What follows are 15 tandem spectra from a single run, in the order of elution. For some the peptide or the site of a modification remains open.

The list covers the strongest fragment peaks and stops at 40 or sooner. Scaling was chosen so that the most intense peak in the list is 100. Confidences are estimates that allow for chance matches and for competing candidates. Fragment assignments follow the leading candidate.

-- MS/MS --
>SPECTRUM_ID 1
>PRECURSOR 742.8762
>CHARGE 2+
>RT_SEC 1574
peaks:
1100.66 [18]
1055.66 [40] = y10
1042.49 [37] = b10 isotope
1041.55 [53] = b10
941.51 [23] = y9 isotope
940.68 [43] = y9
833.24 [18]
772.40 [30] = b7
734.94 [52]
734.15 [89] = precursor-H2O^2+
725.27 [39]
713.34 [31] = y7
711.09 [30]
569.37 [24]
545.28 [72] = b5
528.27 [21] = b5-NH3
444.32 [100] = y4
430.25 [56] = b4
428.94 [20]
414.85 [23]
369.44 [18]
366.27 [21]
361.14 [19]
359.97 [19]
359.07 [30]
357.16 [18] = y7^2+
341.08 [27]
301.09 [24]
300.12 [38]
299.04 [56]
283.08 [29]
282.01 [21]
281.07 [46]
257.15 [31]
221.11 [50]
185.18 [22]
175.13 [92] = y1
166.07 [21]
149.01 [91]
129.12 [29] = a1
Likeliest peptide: RTGDDVQPGDVAVR
Assignment confidence: 90%
Mods: none; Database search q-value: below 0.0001; Observed mass: 1483.738 Da; Order not shown by the fragments: R1-D4, V6-Q7, P8-D10, V11-V13

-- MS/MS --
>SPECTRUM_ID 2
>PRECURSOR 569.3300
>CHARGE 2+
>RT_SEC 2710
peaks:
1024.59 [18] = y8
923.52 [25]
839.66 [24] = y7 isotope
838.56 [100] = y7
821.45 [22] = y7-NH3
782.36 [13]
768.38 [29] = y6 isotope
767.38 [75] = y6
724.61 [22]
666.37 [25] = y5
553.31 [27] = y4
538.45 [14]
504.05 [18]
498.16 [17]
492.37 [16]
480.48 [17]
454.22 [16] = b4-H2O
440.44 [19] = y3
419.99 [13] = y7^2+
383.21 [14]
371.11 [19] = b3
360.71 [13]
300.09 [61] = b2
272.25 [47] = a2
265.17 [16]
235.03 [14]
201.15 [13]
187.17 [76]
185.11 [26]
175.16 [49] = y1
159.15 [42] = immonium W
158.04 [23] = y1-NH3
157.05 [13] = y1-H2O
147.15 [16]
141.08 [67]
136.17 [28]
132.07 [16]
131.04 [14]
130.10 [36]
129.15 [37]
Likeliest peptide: LWATIIQHR
Assignment confidence: 99%
Mods: none; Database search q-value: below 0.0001; Observed mass: 1136.645 Da; Order not shown by the fragments: Q7-H8

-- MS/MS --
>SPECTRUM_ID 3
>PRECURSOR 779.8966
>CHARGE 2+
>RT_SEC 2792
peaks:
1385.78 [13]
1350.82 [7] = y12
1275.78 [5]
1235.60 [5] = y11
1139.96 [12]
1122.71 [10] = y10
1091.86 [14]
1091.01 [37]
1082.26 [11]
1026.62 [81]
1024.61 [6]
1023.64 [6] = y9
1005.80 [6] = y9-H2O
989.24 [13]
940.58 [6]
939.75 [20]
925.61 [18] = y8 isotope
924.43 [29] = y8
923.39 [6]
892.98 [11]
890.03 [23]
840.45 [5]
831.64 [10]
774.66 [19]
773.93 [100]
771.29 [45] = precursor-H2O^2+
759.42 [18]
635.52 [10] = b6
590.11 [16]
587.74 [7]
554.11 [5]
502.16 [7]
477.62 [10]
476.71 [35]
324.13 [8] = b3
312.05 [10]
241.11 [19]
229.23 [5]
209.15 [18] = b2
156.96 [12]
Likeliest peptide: HADIVVPSTTSFER
Assignment confidence: 90%
Mods: none; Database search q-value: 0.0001; Observed mass: 1557.779 Da; Order not shown by the fragments: H1-A2, P7-R14

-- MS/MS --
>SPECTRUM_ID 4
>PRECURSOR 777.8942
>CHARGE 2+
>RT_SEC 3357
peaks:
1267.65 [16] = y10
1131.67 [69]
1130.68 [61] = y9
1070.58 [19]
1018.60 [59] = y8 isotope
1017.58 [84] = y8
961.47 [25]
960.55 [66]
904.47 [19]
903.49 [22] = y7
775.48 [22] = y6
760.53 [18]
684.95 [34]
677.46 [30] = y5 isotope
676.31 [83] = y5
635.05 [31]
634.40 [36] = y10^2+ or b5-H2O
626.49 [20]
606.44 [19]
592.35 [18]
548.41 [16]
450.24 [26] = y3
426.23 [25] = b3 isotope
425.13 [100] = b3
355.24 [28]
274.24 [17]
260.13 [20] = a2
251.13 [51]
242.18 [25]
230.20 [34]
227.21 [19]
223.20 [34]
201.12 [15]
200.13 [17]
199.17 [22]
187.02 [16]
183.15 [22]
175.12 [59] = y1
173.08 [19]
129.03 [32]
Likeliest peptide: TWHLNQVPEFQR
Assignment confidence: 98%
Mods: none; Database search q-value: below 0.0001; Observed mass: 1553.774 Da; Order not shown by the fragments: T1-W2, P8-E9, F10-Q11

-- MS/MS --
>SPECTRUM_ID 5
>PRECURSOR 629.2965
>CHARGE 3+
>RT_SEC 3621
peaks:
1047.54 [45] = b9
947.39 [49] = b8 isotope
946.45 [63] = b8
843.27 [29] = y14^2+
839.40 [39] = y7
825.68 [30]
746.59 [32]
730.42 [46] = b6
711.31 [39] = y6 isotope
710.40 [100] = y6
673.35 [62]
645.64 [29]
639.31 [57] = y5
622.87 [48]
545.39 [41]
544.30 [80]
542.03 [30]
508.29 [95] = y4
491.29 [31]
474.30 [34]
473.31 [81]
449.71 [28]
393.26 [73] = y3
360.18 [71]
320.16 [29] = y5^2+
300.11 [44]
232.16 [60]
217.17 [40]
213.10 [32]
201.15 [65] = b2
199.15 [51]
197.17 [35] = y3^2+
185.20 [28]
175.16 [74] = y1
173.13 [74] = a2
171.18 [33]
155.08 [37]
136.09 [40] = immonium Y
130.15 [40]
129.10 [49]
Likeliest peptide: AEYRPITDTEAMDAFR
Assignment confidence: 99%
Mods: none; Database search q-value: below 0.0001; Observed mass: 1884.868 Da; Order not shown by the fragments: A1-E2, Y3-I6, T7-D8, A14-F15

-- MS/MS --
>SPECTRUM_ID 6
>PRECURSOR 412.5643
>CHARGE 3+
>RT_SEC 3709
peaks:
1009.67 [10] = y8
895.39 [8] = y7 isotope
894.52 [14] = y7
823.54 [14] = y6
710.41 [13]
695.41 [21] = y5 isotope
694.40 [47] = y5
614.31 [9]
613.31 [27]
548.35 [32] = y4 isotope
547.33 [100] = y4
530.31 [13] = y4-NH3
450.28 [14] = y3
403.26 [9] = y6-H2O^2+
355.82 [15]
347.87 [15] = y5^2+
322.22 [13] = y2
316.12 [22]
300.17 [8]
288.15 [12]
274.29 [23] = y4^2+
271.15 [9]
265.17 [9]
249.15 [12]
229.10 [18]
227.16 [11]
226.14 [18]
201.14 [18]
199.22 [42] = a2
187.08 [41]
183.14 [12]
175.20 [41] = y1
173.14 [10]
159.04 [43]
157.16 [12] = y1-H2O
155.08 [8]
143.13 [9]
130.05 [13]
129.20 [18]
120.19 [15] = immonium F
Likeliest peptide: LLDAEFPKFR
Assignment confidence: 99%
Mods: none; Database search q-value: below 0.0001; Observed mass: 1234.671 Da; Order not shown by the fragments: none

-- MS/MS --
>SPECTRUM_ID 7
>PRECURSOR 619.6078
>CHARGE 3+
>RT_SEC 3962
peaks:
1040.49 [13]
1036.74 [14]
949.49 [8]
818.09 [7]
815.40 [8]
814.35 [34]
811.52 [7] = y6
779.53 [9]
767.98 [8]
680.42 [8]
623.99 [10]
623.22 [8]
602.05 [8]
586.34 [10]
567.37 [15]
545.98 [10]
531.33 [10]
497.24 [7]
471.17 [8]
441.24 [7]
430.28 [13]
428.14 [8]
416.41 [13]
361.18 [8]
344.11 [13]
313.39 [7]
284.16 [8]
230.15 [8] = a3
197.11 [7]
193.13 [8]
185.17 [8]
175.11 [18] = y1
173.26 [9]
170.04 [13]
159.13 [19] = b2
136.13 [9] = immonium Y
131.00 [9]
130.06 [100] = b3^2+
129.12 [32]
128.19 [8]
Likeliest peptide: ASVGPMDNNC(+57.02)YLVTC(+57.02)R
Assignment confidence: 60%
Observed mass: 1855.802 Da

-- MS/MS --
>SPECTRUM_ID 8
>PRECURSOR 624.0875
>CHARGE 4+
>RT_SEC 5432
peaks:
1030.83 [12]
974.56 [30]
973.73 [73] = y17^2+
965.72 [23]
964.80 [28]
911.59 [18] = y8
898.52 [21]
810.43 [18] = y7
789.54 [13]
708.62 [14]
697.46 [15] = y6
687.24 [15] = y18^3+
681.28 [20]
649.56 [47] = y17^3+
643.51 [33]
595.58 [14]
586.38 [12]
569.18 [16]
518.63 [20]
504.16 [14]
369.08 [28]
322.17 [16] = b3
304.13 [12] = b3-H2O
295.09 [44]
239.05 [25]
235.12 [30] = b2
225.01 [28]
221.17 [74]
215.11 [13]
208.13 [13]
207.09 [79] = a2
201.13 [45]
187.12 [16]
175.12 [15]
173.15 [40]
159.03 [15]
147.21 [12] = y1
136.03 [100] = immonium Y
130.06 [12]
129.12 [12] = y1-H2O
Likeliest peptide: AYSILPDDGRMLLHTILAHTQK
Assignment confidence: 90%
Mods: none; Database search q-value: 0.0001; Observed mass: 2492.321 Da; Order not shown by the fragments: A1-Y2, P6-H14, L17-Q21

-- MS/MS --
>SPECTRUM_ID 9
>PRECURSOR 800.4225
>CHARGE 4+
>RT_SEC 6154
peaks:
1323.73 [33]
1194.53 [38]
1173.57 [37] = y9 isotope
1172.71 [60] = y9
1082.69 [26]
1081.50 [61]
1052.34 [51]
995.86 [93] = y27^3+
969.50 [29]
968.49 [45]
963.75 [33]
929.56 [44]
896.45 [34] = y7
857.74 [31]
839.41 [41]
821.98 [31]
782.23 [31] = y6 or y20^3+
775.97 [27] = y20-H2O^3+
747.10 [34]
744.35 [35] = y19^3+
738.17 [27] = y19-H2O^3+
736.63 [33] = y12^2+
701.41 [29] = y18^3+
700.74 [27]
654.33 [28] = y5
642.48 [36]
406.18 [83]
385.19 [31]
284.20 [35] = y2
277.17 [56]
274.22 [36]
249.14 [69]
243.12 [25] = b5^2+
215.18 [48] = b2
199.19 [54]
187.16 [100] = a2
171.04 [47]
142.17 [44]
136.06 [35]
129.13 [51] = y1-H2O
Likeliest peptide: ITPTADAADLKGVDFVIEAVFENQELKHK
Assignment confidence: 90%
Mods: none; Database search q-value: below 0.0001; Observed mass: 3197.661 Da; Order not shown by the fragments: I1-T2, P3-A5, D6-L10, G12-I17, E18-V20, F21-E22, N23-Q24, E25-K27, H28-K29

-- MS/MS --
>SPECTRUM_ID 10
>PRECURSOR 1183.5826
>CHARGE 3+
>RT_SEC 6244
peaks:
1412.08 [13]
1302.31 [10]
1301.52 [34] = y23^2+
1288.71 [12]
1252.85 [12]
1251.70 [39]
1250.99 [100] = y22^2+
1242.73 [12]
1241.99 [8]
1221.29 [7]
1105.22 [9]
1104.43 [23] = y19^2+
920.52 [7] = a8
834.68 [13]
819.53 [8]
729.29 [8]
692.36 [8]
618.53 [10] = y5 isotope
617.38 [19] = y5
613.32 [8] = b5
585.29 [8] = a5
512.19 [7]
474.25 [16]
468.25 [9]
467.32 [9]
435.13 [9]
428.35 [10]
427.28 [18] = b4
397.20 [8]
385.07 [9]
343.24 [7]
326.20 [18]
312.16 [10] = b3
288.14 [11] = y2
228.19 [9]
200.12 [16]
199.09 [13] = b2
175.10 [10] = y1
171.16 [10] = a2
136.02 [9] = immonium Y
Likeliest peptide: TPIDWDGYTPPVPAQGLGIREFENYDLSELR
Assignment confidence: 90%
Mods: none; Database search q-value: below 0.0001; Observed mass: 3547.726 Da; Order not shown by the fragments: T1-P2, D6-Y8, P10-V12, P13-D26, L27-E29

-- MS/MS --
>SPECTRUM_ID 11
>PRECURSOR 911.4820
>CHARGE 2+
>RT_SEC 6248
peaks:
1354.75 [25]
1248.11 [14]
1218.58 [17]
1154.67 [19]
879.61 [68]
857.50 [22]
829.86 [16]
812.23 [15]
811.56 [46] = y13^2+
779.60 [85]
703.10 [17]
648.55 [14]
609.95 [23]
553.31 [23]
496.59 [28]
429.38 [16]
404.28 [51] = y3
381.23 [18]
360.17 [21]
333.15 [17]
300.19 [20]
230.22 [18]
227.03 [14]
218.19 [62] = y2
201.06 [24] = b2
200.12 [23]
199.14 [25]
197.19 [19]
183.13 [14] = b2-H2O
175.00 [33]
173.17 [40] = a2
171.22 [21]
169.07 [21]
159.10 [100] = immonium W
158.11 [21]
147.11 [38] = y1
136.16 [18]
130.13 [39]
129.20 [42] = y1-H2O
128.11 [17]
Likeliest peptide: VTPM(+15.99)DFLRDTLLWAK
Assignment confidence: 90%
Mods: oxidation on M4; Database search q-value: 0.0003; Observed mass: 1820.949 Da; Order not shown by the fragments: V1-T2, P3-L12

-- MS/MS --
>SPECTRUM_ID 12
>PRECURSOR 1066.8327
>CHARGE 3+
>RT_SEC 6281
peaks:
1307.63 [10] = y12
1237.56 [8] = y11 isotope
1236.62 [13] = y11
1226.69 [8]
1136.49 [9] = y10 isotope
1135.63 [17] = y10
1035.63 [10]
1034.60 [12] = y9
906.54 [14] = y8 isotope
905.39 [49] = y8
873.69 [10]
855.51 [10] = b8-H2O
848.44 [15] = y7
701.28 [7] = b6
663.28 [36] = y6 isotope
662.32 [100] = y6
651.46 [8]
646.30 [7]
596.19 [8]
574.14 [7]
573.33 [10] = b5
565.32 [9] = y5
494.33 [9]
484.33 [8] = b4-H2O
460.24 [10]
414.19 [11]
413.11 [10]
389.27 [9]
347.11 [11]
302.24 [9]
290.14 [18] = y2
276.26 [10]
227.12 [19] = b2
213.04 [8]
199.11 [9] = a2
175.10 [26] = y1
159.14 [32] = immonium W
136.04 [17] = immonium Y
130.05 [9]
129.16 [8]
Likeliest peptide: LLM(+15.99)QAQTALGSYADPEWATTEGWPGFADR
Assignment confidence: 99%
Mods: oxidation on M3; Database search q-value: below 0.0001; Observed mass: 3197.476 Da; Order not shown by the fragments: M3-A5, T7-W17, G25-A27

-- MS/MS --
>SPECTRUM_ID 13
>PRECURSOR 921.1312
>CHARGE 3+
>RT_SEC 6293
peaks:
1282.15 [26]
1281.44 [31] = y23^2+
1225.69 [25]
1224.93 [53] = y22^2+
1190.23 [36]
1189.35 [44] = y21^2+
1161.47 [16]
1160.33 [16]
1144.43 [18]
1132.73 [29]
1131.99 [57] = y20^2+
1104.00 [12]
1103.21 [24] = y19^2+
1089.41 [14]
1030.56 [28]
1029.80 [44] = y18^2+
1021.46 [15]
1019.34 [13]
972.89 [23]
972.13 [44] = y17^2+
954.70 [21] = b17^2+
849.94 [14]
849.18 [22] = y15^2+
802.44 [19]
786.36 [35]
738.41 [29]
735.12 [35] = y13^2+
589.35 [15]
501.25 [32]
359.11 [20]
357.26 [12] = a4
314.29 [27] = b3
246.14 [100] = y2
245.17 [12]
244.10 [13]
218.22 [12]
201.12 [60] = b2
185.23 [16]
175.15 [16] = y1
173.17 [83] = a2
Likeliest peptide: SILADGFDFVLDLEESRGSHLVDAR
Assignment confidence: 99%
Mods: none; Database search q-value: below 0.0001; Observed mass: 2760.372 Da; Order not shown by the fragments: S1-I2, F9-V10, L11-D12, L13-R17, G18-D23

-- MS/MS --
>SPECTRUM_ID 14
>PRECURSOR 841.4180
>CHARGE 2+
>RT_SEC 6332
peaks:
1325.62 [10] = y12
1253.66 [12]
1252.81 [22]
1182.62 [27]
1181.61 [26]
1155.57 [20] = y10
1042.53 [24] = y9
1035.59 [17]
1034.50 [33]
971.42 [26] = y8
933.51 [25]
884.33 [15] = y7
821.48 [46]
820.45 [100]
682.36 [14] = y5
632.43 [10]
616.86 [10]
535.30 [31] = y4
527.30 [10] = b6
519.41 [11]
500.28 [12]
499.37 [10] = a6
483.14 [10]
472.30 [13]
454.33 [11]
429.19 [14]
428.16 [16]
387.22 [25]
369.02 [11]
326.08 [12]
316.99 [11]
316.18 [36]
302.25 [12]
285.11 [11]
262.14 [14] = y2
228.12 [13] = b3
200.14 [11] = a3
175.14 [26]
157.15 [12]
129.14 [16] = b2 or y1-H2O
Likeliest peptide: AGVEGLLASMAFC(+57.02)IDK
Assignment confidence: 99%
Mods: carbamidomethylation on C13; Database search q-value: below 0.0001; Observed mass: 1680.821 Da; Order not shown by the fragments: A1-V3, G5-L6, M10-A11, C13-I14, D15-K16

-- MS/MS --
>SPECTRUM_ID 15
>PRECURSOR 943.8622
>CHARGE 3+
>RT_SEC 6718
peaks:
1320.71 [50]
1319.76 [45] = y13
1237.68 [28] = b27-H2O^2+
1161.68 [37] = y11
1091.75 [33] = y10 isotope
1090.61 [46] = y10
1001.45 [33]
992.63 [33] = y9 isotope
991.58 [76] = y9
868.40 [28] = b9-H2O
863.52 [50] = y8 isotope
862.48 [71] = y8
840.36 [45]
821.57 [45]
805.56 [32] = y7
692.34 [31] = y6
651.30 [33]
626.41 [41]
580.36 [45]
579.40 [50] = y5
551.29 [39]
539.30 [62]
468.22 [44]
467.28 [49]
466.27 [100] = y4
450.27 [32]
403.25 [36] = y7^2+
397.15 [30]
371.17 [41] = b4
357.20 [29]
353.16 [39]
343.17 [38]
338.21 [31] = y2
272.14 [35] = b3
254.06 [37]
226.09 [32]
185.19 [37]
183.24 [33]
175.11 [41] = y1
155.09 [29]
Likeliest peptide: VATVITTLSASGPQALSAAVEGLILGAYR
Assignment confidence: 90%
Mods: none; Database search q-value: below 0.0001; Observed mass: 2828.565 Da; Order not shown by the fragments: V1-T3, I5-L16, S17-A18, G26-A27

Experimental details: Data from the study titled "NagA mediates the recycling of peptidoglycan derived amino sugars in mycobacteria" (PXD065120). The origin of the sample is Mycolicibacterium smegmatis. The enzyme used for digestion was trypsin. Instrument: Orbitrap Fusion. MS2 resolution: low (0.5 m/z tolerance).